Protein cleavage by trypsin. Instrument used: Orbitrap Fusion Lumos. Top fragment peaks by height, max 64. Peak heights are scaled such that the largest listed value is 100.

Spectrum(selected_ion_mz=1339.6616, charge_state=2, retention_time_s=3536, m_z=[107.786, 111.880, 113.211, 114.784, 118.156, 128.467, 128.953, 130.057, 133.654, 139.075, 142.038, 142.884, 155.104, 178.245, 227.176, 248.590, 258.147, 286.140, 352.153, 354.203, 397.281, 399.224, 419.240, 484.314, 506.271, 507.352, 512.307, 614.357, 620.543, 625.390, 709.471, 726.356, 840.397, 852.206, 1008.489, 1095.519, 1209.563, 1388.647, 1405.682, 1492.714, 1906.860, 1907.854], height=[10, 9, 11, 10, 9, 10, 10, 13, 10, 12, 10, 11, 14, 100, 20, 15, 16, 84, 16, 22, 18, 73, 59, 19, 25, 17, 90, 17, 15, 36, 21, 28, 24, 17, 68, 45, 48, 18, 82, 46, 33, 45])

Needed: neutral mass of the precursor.
That works out to 2677.309 Da: (m/z − 1.00728) × 2.

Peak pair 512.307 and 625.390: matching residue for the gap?
Spacing 113.083 -> leucine or isoleucine (L/I), residue mass 113.084.

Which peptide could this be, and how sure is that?
DGIILLFGNNESPVNSPANGYSPFR
Confidence: 0.99
Next best: -

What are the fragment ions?
| m/z | ion |
|---|---|
| 512.307 | b5 |
| 286.140 | b3 |
| 1405.682 | y13 |
| 399.224 | b4 |
| 1008.489 | y9 |
| 419.240 | y3 |
| 1209.563 | y11 |
| 1492.714 | y14 |
| 1907.854 | y18 M+1 |
| 1095.519 | y10 |
| 625.390 | b6 |
| 1906.860 | y18 |
| 726.356 | y6 |
| 506.271 | y4 |
| 840.397 | y7 |
| 227.176 | internal II |
| 484.314 | a5 |
| 397.281 | internal GIIL |
| 1388.647 | y13-NH3 |
| 258.147 | a3 |

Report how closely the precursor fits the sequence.
The expected m/z is 1339.6641, making the error -1.9 ppm.

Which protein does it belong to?
Xaa-Pro aminopeptidase (PIOMA14_I_0213, A0A0S3UGU5), residues 24 to 48 (not unique: other genes encoding it, 13).

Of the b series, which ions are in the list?
b3, b4, b5 and b6.